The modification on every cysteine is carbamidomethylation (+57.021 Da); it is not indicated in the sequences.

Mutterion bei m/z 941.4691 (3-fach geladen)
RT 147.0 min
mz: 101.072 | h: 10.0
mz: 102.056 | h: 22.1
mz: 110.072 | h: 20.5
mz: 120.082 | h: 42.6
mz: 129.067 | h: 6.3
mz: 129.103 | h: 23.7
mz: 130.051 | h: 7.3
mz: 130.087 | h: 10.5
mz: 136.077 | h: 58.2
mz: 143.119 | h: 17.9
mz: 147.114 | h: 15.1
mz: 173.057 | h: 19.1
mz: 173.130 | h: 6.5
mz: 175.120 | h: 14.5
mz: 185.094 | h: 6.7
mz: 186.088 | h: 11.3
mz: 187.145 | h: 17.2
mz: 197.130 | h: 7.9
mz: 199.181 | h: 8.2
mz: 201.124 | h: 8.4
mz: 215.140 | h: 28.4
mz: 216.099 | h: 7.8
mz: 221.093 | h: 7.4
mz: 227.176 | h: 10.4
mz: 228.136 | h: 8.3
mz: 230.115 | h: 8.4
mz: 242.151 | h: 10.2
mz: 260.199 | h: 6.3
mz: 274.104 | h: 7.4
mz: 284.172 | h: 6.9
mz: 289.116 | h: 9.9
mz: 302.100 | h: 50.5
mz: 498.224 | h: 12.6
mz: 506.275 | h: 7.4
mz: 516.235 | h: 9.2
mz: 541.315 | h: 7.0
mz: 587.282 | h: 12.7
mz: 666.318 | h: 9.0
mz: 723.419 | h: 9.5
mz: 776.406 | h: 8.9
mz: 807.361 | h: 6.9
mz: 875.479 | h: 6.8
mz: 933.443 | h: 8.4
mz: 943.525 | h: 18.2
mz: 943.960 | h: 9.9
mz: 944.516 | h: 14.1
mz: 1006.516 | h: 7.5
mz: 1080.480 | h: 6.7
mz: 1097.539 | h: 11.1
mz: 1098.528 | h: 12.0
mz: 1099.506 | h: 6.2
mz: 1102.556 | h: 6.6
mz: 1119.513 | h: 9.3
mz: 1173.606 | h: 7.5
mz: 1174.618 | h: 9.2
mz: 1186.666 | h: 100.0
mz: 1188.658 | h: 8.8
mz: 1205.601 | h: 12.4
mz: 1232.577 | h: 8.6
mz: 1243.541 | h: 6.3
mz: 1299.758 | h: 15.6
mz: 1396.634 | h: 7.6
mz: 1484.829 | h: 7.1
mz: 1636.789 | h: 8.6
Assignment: DGEITISQTGAILQYLADNYDKEHK (confidence 0.99)
Modifications: none
Explained intensity: 39%
Bonds covered: 12 of 24
Annotation: 147.114 is y1+, 284.172 is y2+, 541.315 is y4+, 933.443 is y7+, 1119.513 is y9+, 1232.577 is y10+, 1636.789 is y13+, 1097.539 is y19++, 173.057 is b2+, 302.100 is b3+, 516.235 is b5+, 1205.601 is b22++, 129.103 is y1-H2O+, 130.087 is y1-NH3+, 498.224 is b5-H2O+, 274.104 is a3+, 230.115 is int. TGA, 242.151 is int. GAI, 101.072 is Imm-Q, 102.056 is Imm-E, 110.072 is Imm-H, 136.077 is Imm-Y

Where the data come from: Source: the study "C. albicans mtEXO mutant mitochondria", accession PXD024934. The material is from Candida albicans. Conditions of this sample: material: isolated mitochondria; extract: FASP trypsin digest. enzyme=trypsin. The instrument was LTQ Orbitrap Elite, and the fragmentation method was HCD.